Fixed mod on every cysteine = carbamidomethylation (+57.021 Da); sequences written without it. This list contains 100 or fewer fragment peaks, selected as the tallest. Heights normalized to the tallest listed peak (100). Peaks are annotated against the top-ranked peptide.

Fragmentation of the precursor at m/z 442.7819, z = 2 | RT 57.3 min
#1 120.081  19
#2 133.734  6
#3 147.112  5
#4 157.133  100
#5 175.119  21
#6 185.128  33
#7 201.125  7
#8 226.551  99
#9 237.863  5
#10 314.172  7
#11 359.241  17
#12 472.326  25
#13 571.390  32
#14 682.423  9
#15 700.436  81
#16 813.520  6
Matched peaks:
ion	m/z
a2	157.133
y1	175.119
b2	185.128
b3	314.172
y3	359.241
y4	472.326
y5	571.390
y6-H2O	682.423
y6	700.436
y7	813.520
Ranked matches:
1) AIEVLALR - 99%
Elemental formula: C40H73N11O11
Theoretical neutral mass: 883.5491 Da
Mass error: +0.2 ppm
Intensity explained: 70%
Cleavages seen: 6 of 7
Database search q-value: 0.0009
Measured neutral mass: 883.549 Da
Order not shown by the fragments: A6-L7

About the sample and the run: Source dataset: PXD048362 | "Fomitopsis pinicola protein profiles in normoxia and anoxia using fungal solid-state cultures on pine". Derived from Fomitopsis pinicola. The proteins were cleaved with trypsin. Data were collected on Orbitrap Exploris 480.